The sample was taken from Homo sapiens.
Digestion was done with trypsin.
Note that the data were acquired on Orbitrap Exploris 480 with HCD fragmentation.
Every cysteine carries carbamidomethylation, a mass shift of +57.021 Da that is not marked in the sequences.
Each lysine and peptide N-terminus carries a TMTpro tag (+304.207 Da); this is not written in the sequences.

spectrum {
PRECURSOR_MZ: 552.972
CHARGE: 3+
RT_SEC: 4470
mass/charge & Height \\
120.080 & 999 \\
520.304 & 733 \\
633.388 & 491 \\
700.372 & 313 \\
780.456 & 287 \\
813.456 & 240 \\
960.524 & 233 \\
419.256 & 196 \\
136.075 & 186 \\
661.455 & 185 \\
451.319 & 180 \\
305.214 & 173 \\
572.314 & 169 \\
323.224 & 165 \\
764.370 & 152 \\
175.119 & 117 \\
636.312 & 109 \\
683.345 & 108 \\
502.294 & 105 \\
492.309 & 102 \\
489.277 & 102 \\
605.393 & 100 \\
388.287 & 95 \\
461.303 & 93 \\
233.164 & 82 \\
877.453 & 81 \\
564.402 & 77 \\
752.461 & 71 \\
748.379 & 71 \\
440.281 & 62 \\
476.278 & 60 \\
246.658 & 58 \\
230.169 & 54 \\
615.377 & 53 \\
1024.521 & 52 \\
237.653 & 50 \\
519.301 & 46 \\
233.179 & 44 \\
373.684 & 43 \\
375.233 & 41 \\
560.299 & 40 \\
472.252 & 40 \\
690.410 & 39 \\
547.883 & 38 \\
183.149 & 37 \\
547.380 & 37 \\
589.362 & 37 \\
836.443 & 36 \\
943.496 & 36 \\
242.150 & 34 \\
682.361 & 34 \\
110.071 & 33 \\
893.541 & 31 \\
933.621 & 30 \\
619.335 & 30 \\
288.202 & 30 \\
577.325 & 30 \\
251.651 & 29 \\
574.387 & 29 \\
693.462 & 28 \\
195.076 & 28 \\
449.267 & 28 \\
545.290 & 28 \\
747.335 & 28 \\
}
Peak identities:
m/z 136.075: immonium Y
m/z 175.119: y1+
m/z 288.202: y2+
m/z 305.214: intact tag
m/z 375.233: y3+
m/z 419.256: b1+
m/z 472.252: y4-NH3+
m/z 489.277: y4+
m/z 492.309: a2+
m/z 502.294: b2-H2O+
m/z 520.304: b2+
m/z 560.299: y9-H2O++
m/z 605.393: a3+
m/z 615.377: b3-H2O+
m/z 633.388: b3+
m/z 748.379: y6+
m/z 1024.521: y8+
First choice: NTLYLQMNSLR
Probability correct: 0.99
Other contenders: nothing close
Modified residues: only the fixed ones | Calculated monoisotopic mass: 1655.8990 Da | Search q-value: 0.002 | Precursor neutral mass: 1655.894 Da | Order not fixed by the main ion series: Y4-L5, Q6-M7